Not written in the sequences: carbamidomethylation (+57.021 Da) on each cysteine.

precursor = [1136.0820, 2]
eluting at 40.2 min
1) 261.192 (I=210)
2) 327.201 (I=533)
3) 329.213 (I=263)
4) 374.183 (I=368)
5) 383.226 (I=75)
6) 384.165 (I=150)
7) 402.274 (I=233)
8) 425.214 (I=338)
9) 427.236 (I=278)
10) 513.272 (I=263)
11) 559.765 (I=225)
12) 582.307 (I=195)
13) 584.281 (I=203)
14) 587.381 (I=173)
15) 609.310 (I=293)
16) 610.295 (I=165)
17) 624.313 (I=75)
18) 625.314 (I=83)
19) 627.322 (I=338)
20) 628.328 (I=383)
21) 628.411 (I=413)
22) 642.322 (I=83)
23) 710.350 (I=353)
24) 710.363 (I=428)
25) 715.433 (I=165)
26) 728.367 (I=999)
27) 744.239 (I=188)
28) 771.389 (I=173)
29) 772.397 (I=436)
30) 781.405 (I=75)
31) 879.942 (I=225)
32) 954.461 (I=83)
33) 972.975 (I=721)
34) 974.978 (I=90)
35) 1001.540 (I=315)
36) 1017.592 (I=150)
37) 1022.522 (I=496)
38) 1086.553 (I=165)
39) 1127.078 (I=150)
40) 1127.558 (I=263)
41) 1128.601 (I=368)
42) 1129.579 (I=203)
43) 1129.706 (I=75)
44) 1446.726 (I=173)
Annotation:
m/z 402.274: y(4)+
m/z 715.433: y(7)+
m/z 1446.726: y(14)+
m/z 772.397: y(15)++
m/z 879.942: y(17)++
m/z 972.975: y(18)++
m/z 1022.522: y(19)++
m/z 327.201: b(3)+
m/z 513.272: b(4)+
m/z 627.322: b(5)+
m/z 728.367: b(6)+
m/z 954.461: b(8)+
m/z 609.310: b(5)-H2O+
m/z 610.295: b(5)-NH3+
m/z 710.363: b(6)-H2O+
m/z 1127.078: prec-H2O++
m/z 1127.558: prec-NH3++
Sequence: NLVWNTPESNVNTSEAIAALK (90%)
Modified residues: none; Elemental formula: C99H159N27O34; Monoisotopic mass: 2270.1543 Da; Intensity explained: 51%; Neutral mass: 2270.149 Da

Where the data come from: Material from Flavobacterium sp. F52 was analysed. The sample: strain: DSM2064 (UW101); material: whole cells; medium: minimal A medium with xyloglucan. Digestion of the proteins employed trypsin. Run on Orbitrap Fusion.